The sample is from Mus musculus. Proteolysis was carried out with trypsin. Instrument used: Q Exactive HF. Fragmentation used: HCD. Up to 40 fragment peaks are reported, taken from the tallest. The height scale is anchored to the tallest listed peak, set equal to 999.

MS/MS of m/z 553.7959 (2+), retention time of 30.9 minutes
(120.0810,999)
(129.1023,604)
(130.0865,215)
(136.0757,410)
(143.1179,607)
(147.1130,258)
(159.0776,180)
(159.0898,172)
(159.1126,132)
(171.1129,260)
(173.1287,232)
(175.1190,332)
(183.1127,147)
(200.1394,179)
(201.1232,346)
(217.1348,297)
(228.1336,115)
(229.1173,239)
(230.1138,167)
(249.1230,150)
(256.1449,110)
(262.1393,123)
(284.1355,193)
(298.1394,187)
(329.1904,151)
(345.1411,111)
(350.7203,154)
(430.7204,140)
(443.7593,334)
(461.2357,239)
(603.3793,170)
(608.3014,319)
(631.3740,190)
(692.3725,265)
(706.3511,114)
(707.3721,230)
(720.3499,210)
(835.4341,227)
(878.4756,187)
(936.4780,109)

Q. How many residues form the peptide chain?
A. 11 residues long.

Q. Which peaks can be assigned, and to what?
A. {"imm. F": 120.08, "a2": 143.12, "y1-H2O": 129.10, "y5": 608.30, "b2": 171.11, "y1": 147.11, "y4": 461.24, "y6": 707.37, "y8": 835.43, "y1-NH3": 130.09, "TGA internal": 230.11, "y2": 262.14, "GAV internal": 228.13, "y9": 936.48}

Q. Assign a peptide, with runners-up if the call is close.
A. GLTGAVFAQDK (high, 99%)

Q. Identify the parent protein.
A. Delta-1-pyrroline-5-carboxylate dehydrogenase, mitochondrial (Aldh4a1, Q8CHT0), residues 476 to 486.